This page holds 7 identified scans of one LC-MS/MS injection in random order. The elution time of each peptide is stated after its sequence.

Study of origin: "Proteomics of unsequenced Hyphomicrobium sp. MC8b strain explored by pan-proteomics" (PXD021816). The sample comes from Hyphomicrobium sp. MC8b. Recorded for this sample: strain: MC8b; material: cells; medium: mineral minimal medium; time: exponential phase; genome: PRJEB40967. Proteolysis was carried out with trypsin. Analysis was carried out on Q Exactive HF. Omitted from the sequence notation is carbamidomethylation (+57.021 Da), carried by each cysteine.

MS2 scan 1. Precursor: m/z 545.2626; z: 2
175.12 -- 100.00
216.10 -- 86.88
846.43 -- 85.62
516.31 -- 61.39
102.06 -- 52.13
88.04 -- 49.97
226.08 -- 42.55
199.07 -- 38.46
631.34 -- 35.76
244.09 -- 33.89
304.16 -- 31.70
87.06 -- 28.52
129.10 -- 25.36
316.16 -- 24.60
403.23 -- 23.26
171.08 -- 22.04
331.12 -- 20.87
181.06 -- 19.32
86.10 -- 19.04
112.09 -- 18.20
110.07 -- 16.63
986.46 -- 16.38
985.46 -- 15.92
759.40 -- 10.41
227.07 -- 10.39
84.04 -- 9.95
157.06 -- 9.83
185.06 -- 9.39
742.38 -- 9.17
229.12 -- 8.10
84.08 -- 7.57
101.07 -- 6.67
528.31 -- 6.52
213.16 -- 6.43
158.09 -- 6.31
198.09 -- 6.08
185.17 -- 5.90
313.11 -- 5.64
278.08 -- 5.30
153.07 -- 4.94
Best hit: NESQDLVER - very high, 99%
Interpreted peaks: 84.04 -> Imm-E-H2O | 86.10 -> Imm-L/I | 87.06 -> a1 | 88.04 -> Imm-D | 101.07 -> Imm-Q | 102.06 -> Imm-E | 112.09 -> Imm-R-NH3 | 158.09 -> y1-NH3 | 175.12 -> y1 | 185.17 -> internal LV-CO | 213.16 -> internal LV | 216.10 -> a2 | 226.08 -> b2-H2O | 227.07 -> b2-NH3 | 229.12 -> internal DL | 244.09 -> b2 | 304.16 -> y2 | 313.11 -> b3-H2O | 331.12 -> b3 | 403.23 -> y3 | 516.31 -> y4 | 631.34 -> y5 | 742.38 -> y6-NH3 | 759.40 -> y6 | 846.43 -> y7
Elution time: 20.5 minutes

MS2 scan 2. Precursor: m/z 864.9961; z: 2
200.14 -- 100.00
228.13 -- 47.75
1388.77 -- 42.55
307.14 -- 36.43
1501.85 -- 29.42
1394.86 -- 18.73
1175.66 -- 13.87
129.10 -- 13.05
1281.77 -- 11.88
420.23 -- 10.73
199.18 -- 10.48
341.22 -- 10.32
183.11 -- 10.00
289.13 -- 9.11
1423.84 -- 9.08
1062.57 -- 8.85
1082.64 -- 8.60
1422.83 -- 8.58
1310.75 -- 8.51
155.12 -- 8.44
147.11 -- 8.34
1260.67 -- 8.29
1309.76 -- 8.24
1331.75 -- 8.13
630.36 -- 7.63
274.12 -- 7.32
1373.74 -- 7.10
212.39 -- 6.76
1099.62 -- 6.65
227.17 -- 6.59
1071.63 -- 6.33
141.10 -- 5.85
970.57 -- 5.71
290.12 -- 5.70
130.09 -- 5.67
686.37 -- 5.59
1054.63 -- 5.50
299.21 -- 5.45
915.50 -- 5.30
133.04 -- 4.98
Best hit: NILGGVIFREPIICK - very high, 99%
Interpreted peaks: 129.10 -> y1-H2O | 130.09 -> y1-NH3 | 133.04 -> Imm-C(cam) | 147.11 -> y1 | 199.18 -> internal IL-CO | 200.14 -> a2 | 227.17 -> internal IL | 228.13 -> b2 | 274.12 -> internal IC | 289.13 -> y2-H2O | 290.12 -> y2-NH3 | 307.14 -> y2 | 341.22 -> b3 | 420.23 -> y3 | 630.36 -> y5 | 686.37 -> y12-NH3++ | 915.50 -> y7 | 970.57 -> b9 | 1062.57 -> y8 | 1071.63 -> a10 | 1099.62 -> b10 | 1175.66 -> y9 | 1281.77 -> a12 | 1309.76 -> b12 | 1331.75 -> y11 | 1388.77 -> y12 | 1422.83 -> b13 | 1423.84 -> b13 iso1 | 1501.85 -> y13
Elution time: 73.7 minutes

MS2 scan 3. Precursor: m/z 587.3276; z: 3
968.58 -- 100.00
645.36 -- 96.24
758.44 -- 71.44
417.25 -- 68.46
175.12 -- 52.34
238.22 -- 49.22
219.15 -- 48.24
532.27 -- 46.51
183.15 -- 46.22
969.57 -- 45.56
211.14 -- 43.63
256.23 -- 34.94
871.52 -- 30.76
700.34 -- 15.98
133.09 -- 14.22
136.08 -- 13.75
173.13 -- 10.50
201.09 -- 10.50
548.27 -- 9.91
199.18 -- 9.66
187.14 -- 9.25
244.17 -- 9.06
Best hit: FVAETLMPLILDLER - very high, 99%
Interpreted peaks: 175.12 -> y1 | 183.15 -> internal PL-CO | 201.09 -> internal AE | 211.14 -> internal PL | 219.15 -> a2 | 417.25 -> y3 | 532.27 -> y4 | 548.27 -> b5 | 645.36 -> y5 | 758.44 -> y6 | 871.52 -> y7 | 968.58 -> y8
Elution time: 89.7 minutes

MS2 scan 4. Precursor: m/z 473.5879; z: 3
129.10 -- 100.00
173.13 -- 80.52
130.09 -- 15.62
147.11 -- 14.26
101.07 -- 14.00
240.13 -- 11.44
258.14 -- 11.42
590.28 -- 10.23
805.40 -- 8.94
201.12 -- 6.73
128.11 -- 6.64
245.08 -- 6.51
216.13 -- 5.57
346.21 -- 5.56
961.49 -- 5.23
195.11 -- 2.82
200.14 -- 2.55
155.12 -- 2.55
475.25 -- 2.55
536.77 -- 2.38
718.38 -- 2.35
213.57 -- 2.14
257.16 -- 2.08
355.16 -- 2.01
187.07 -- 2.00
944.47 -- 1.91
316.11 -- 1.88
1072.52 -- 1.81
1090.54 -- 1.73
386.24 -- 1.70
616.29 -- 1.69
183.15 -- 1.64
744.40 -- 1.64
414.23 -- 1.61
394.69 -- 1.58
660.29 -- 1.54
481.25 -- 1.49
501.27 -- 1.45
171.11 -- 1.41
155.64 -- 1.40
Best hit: TVKEGVSKDEAQK - very high, 99%
Interpreted peaks: 101.07 -> Imm-Q | 129.10 -> y1-H2O | 130.09 -> y1-NH3 | 147.11 -> y1 | 173.13 -> a2 | 187.07 -> internal EG | 201.12 -> b2 | 216.13 -> internal SK | 245.08 -> internal DE | 257.16 -> y2-H2O | 258.14 -> b5++ | 316.11 -> internal DEA | 346.21 -> y3 | 394.69 -> y7-NH3++ | 414.23 -> internal VKEG | 475.25 -> y4 | 481.25 -> y9++ | 536.77 -> y10-H2O++ | 590.28 -> y5 | 718.38 -> y6 | 805.40 -> y7 | 944.47 -> y9-NH3 | 961.49 -> y9 | 1072.52 -> y10-H2O | 1090.54 -> y10
Elution time: 4.7 minutes

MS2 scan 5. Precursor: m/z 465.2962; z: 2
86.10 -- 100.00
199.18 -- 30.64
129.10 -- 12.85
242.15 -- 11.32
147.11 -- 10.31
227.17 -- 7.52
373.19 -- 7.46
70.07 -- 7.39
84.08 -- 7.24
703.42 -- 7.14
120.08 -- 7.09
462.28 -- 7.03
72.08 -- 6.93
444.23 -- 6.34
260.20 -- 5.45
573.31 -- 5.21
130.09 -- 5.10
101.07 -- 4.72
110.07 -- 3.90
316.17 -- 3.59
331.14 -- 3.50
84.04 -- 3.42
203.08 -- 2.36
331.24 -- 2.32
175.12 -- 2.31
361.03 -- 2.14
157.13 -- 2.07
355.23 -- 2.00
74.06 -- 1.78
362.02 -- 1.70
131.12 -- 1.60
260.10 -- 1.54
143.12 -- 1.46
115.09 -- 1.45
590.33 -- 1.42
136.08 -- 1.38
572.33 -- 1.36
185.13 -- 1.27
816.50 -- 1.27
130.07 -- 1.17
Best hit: LLLQMALK - very high, 99%
Interpreted peaks: 84.04 -> Imm-Q-NH3 | 84.08 -> Imm-K-NH3 | 86.10 -> Imm-L/I | 101.07 -> Imm-Q | 129.10 -> y1-H2O | 130.09 -> y1-NH3 | 147.11 -> y1 | 157.13 -> internal AL-CO | 185.13 -> internal AL | 199.18 -> a2 | 203.08 -> internal MA | 227.17 -> b2 | 242.15 -> internal LQ | 260.20 -> y2 | 316.17 -> internal MAL | 331.14 -> internal QMA | 331.24 -> y3 | 355.23 -> internal LLQ | 373.19 -> internal LQM | 444.23 -> internal LQMA | 462.28 -> y4 | 573.31 -> y5-NH3 | 590.33 -> y5 | 703.42 -> y6 | 816.50 -> y7
Elution time: 66.9 minutes

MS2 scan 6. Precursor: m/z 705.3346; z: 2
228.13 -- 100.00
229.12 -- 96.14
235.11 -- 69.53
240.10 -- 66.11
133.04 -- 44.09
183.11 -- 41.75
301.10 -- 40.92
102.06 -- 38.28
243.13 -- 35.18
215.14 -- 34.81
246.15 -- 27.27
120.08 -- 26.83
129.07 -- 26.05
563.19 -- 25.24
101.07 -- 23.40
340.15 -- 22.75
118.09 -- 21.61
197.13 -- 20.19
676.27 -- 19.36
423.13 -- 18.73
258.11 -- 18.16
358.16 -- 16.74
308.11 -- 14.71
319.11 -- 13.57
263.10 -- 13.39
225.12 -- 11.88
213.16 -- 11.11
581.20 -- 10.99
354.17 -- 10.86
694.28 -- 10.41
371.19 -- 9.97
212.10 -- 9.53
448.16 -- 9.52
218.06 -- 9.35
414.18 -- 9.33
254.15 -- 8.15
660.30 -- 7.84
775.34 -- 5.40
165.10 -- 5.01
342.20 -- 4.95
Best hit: DFCGTLVELEQV - very high, 99%
Interpreted peaks: 101.07 -> Imm-Q | 102.06 -> Imm-E | 118.09 -> y1 | 120.08 -> Imm-F | 133.04 -> Imm-C(cam) | 228.13 -> y2-H2O | 229.12 -> y2-NH3 | 235.11 -> a2 | 246.15 -> y2 | 263.10 -> b2 | 301.10 -> internal CGT-H2O | 319.11 -> internal CGT | 342.20 -> internal LVE | 358.16 -> y3-NH3 | 371.19 -> internal LEQ | 423.13 -> b3 | 563.19 -> b5-H2O | 581.20 -> b5 | 676.27 -> b6-H2O | 694.28 -> b6 | 775.34 -> b7-H2O
Elution time: 89.2 minutes

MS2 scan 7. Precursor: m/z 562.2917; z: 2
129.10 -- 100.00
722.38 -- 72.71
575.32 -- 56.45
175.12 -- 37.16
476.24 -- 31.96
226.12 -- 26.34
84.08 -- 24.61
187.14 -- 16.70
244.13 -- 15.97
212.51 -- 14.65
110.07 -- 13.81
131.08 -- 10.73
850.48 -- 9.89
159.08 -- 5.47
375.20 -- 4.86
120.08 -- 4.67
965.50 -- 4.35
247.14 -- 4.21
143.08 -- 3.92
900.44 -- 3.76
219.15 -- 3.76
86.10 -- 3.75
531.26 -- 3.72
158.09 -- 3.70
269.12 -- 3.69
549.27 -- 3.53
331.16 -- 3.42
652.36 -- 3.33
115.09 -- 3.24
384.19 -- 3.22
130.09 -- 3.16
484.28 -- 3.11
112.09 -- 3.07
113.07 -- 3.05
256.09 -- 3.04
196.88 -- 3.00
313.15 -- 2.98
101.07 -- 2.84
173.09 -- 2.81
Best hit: ASDKFVTAER - very high, 99%
Interpreted peaks: 84.08 -> Imm-K-NH3 | 112.09 -> Imm-R-NH3 | 120.08 -> Imm-F | 131.08 -> a2 | 158.09 -> y1-NH3 | 159.08 -> b2 | 173.09 -> internal TA | 175.12 -> y1 | 219.15 -> internal FV-CO | 244.13 -> internal DK | 247.14 -> internal FV | 256.09 -> b3-H2O | 313.15 -> internal SDK-H2O | 331.16 -> internal SDK | 375.20 -> y3 | 384.19 -> b4-H2O | 476.24 -> y4 | 531.26 -> b5-H2O | 549.27 -> b5 | 575.32 -> y5 | 722.38 -> y6 | 850.48 -> y7 | 965.50 -> y8
Elution time: 15.2 minutes